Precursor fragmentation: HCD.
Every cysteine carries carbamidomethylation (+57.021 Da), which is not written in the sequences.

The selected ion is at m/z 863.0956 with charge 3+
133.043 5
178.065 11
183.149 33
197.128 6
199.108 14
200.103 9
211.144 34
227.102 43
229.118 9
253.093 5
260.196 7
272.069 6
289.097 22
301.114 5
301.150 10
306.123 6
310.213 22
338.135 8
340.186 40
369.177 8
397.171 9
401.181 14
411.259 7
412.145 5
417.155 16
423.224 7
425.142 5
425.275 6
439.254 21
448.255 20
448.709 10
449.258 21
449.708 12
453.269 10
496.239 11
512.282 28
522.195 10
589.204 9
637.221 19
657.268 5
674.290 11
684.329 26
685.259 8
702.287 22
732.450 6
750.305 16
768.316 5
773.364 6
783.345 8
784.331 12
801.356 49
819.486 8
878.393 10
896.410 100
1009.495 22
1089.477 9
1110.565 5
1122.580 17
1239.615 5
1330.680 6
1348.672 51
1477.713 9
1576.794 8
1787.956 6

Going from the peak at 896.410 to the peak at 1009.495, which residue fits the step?
Observed difference: 113.085. Matching residue: leucine or isoleucine (L/I). Residue mass: 113.084.

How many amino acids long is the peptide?
23 residues in total.

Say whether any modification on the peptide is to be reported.
Yes, it bears deamidation on N4.

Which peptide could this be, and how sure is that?
CQQN(+0.98)GIVPIVEPEILPDGDHDLK
Posterior probability: 99%
Not ruled out: none

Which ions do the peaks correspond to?
133.043  a_1
183.149  internal PI-28
197.128  internal VP
199.108  internal EP-28
211.144  internal PI
227.102  internal EP
229.118  internal VE
253.093  internal DH
260.196  y_2
272.069  b_2-17
289.097  b_2
301.114  internal QN(+0.98)G
310.213  internal IVP
340.186  internal PEI
417.155  b_3
425.142  internal DGDH
439.254  internal PIVE
448.709  y_8^2+
453.269  internal PEIL
512.282  y_4
522.195  internal PDGDH
589.204  b_5
637.221  internal PDGDHD
674.290  a_6
684.329  y_6
685.259  b_6-17
702.287  b_6
773.364  a_7
783.345  b_7-18
784.331  b_7-17
801.356  b_7
878.393  y_8-18
896.410  y_8
1009.495  y_9
1110.565  b_10
1122.580  y_10
1348.672  y_12
1477.713  y_13
1576.794  y_14

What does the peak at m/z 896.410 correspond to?
m/z 896.410 corresponds to y_8, i.e. the last 8 residues (PDGDHDLK), charge 1+.

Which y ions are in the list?
y2, y4, y6, y8, y9, y10, y12, y13 and y14.

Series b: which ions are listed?
b2, b3, b5, b6, b7 and b10.

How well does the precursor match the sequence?
Calc. m/z 863.0951, error +0.5 ppm.